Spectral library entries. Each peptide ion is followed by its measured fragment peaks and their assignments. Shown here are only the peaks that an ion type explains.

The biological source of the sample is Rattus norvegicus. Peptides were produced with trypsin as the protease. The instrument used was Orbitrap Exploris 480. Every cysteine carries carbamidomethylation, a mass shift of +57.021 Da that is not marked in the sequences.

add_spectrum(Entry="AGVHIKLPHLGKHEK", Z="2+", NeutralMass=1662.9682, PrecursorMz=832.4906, m_z=[129.102, 223.155, 235.119, 251.150, 267.109, 276.156, 337.198, 365.193, 413.214, 450.282, 478.277, 533.321, 598.330, 606.372, 626.387, 685.911, 691.463, 711.414, 718.928, 719.456, 759.438, 823.488, 848.473, 945.526, 953.566, 1058.612, 1066.654, 1186.705, 1251.769, 1299.789], y=[13, 14, 6, 23, 12, 6, 33, 96, 33, 35, 62, 12, 20, 21, 6, 20, 8, 15, 23, 45, 19, 16, 12, 100, 7, 40, 10, 72, 14, 35], annotation=["y1-H2O", "int(HI-CO)", "int(PH)", "int(HI)", "int(HE)", "y2", "a4", "b4", "y3", "a5", "b5", "int(PHLGK)", "y5", "b6", "b12^2", "b13-H2O^2", "a7", "y6", "y12^2", "b7", "b14^2", "prec-H2O^2", "y7", "y8", "b9", "y9", "b10", "y10", "b12", "y11"])
Chance of being right: 0.99

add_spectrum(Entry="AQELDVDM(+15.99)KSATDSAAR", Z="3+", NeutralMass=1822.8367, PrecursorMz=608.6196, m_z=[175.119, 200.103, 329.146, 404.225, 620.299, 778.369, 989.502, 1053.498, 1104.527, 1168.524, 1203.602, 1318.624, 1431.707, 1495.704, 1560.750, 1624.748], y=[37, 96, 24, 39, 32, 100, 22, 33, 36, 27, 17, 20, 17, 21, 22, 18], annotation=["y1", "b2", "b3", "y4", "y6", "y8", "y10-CH4SO", "y10", "y11-CH4SO", "y11", "y12-CH4SO", "y13-CH4SO", "y14-CH4SO", "y14", "y15-CH4SO", "y15"])
Chance of being right: 0.99

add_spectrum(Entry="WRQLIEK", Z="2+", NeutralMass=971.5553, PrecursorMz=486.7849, m_z=[129.102, 147.113, 159.092, 214.155, 242.150, 258.145, 276.155, 292.669, 326.161, 343.188, 389.240, 454.219, 478.274, 556.336, 584.330, 669.420, 697.415, 798.463, 826.457], y=[100, 62, 20, 10, 11, 37, 19, 6, 8, 7, 4, 5, 5, 15, 53, 37, 50, 25, 45], annotation=["y1-H2O", "y1", "immonium W", "int(QL-CO)", "int(QL)", "y2-H2O", "y2", "b4^2", "b2-NH3", "b2", "y3", "b3-NH3", "prec-NH3^2", "a4", "b4", "a5", "b5", "a6", "b6"])
Chance of being right: 0.95

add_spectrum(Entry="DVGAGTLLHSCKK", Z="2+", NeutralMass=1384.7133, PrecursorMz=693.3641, m_z=[129.102, 147.113, 187.108, 215.103, 272.124, 522.270, 586.316, 635.851, 636.355, 659.330, 684.354, 772.421, 1043.568, 1171.625], y=[100, 16, 43, 14, 21, 11, 18, 8, 9, 17, 15, 10, 20, 20], annotation=["y1-H2O", "y1", "a2", "b2", "b3", "y4", "y11^2", "y12^2", "y12^2 13C", "y5", "prec-H2O^2", "y6", "y9", "y11"])
Chance of being right: 0.99